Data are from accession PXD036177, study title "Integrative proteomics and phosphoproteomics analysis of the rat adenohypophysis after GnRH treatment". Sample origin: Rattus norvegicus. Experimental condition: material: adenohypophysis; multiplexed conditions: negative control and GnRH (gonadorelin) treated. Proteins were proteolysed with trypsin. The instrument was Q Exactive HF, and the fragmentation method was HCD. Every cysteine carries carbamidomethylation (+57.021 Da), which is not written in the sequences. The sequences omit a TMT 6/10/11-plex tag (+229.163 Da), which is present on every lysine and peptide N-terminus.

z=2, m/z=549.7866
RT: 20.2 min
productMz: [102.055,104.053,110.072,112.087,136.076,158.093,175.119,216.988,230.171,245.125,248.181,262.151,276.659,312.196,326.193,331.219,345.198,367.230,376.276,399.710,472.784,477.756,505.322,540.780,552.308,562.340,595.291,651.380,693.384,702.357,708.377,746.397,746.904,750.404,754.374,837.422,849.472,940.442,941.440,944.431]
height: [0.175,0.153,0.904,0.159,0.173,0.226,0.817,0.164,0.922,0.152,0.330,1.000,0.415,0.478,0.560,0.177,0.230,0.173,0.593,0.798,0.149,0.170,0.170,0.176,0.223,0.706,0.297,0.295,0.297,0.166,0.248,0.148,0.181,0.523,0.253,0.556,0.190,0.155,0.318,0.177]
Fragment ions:
102.06: imm. E
112.09: imm. R-NH3
136.08: imm. Y
158.09: y1-NH3
175.12: y1
230.17: cleaved tag
245.13: y2-NH3
262.15: y2
345.20: b1
540.78: precursor-H2O 2+
595.29: b3
708.38: b4
754.37: y6
837.42: b5
Assignment: DYSLESR 98%
Mods: only the fixed ones | Chemical formula: C44[13C]4H76N11[15N]O17 | Precursor mass error: +2.8 ppm | Intensity explained: 38% | Backbone bonds with an ion: 5 of 6 | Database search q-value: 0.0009 | Taxon: Rattus norvegicus | Observed mass: 1097.559 Da | Order not shown by the fragments: Y2-S3